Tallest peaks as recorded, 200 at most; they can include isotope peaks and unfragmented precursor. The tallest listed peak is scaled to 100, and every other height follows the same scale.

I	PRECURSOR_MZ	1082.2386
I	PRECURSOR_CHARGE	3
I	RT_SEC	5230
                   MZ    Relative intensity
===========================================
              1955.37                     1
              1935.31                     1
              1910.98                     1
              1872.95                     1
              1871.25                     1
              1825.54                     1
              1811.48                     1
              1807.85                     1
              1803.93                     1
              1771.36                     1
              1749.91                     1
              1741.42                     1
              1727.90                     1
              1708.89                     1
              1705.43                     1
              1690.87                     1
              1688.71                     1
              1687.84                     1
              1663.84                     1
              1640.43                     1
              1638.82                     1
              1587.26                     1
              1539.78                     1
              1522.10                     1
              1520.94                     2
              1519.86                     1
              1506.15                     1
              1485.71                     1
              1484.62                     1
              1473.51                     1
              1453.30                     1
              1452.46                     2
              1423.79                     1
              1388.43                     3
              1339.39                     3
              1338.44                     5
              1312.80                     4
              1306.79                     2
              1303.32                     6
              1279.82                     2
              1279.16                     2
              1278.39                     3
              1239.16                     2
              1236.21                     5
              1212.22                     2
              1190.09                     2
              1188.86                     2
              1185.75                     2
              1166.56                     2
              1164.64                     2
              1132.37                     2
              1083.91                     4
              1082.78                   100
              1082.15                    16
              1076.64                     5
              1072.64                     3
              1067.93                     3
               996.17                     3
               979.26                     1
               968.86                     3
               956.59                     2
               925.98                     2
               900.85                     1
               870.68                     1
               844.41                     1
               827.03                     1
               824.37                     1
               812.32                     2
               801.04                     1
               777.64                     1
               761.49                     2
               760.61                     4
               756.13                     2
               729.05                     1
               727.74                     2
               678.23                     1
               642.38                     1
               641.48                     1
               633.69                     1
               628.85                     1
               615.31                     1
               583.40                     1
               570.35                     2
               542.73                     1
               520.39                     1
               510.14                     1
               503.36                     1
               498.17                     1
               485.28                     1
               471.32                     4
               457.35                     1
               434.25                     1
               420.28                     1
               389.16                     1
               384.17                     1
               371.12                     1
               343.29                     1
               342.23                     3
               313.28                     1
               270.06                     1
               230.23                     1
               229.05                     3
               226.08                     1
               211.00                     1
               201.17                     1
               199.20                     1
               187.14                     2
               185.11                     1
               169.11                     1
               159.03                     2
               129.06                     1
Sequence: DLLEVADILEKATQSVPKEEISNNNPHLK (fairly high, 90%)
Mods: none
Chemical formula: C141H234N38O49
Bonds covered: 13 of 28
Source protein: GrpE protein homolog 1, mitochondrial (Grpel1, Q99LP6)
Protein positions: 110-138
Taxon: Mus musculus
Order not fixed by the main ion series: D1-L2, D7-I8, K11-Q14, S15-V16, P17-E19, E20-P26, L28-K29
Assignments:
m/z 129.06: y1-H2O
m/z 199.20: y3++
m/z 201.17: a2
m/z 211.00: b2-H2O
m/z 229.05: b2
m/z 342.23: b3
m/z 471.32: b4
m/z 570.35: b5
m/z 583.40: y10++
m/z 641.48: b6
m/z 760.61: y13++
m/z 801.04: y14-H2O++
m/z 968.86: y26+++
m/z 996.17: b27+++
m/z 1067.93: y19++
m/z 1076.64: precursor-H2O+++
m/z 1132.37: y20++
m/z 1188.86: y21++
m/z 1338.44: y24++
m/z 1452.46: y26++
m/z 1519.86: y13
m/z 1539.78: b14
m/z 1687.84: y15-H2O
m/z 1688.71: y15-H2O isotope
m/z 1708.89: b16-NH3

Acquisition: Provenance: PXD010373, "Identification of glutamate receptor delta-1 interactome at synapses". The biological material was derived from Mus musculus. The study maps proteins that bind the glutamate receptor delta-1 (GluD1) at developing synapses, to explain how it organises inhibitory synapses. GluD1 was immunoprecipitated from synaptic membrane fractions of postnatal day 15 mouse brains in three independent replicates, each compared with a control pull-down using total rabbit IgG. Experimental condition: strain: Swiss; material: brain synaptic membrane fraction; time: postnatal day 15; extract: immunoprecipitation, on-bead tryptic digest. Digestion enzyme: trypsin. MS2 spectra: HCD, acquired on Orbitrap Fusion Lumos. The fragment scans are low resolution (about ±0.5 m/z).